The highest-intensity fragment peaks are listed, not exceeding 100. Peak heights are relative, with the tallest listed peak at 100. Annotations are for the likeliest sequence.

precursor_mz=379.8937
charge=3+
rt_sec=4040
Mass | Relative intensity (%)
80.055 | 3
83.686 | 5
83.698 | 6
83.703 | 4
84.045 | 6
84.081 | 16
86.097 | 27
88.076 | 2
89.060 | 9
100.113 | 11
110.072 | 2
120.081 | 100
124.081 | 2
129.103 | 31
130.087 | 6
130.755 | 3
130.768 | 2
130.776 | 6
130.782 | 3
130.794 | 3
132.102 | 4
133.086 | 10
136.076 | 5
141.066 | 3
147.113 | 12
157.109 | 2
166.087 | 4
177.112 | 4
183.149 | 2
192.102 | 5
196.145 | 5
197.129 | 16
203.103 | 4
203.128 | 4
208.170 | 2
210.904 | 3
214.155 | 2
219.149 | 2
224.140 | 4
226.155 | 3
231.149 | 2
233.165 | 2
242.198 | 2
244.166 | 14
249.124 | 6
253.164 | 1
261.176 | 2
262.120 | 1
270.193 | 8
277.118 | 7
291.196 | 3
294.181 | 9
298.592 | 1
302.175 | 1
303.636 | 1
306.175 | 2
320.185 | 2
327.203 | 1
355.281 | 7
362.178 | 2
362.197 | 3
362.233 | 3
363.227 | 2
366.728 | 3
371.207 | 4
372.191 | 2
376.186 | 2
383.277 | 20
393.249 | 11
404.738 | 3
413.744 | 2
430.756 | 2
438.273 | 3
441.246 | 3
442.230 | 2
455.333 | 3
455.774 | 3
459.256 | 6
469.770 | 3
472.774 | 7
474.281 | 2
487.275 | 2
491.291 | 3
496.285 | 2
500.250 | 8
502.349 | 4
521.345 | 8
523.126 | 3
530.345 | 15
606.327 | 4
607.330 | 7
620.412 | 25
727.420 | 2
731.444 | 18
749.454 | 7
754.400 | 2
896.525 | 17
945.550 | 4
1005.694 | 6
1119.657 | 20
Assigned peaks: y1 147.113, y2 294.181, y3 393.249, y3++ 197.129, y4 521.345, y4++ 261.176, y5 620.412, y6 749.454, y7 896.525, b8++ 496.285, y1-H2O 129.103, y1-NH3 130.087, y6-H2O 731.444, b2-H2O 224.140, b3-H2O 371.207, b3-NH3 372.191, b4-H2O 500.250, b6-H2O 727.420, b7-H2O++ 413.744, b8-H2O++ 487.275, a2 214.155, internal FE-CO 249.124, internal FE 277.118, internal FEV 376.186, imm E-H2O 84.045, imm K-NH3 84.081, imm L/I 86.097, imm F 120.081
Leading candidate: QLFEVKVFK
Confidence in the match: 99%
Molecular formula: C56H88N12O13
Theoretical neutral mass: 1136.6594 Da
Precursor error: -0.1 ppm
Matched intensity: 54%
Bonds covered: 7 of 8
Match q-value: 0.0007
Protein match: Ribonuclease H2 subunit B (RNASEH2B, Q5TBB1)
Residues: 59-67
Species: Homo sapiens

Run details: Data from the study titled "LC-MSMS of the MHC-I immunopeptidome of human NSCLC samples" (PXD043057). Taxonomy: Homo sapiens. Experimental condition: material: lung tumor tissue; clinical group: non-small cell lung carcinoma; extract: MHC class I immunoprecipitation (W6/32), eluted peptides. Sample preparation did not include digestion with a protease. Acquisition instrument: orbitrap.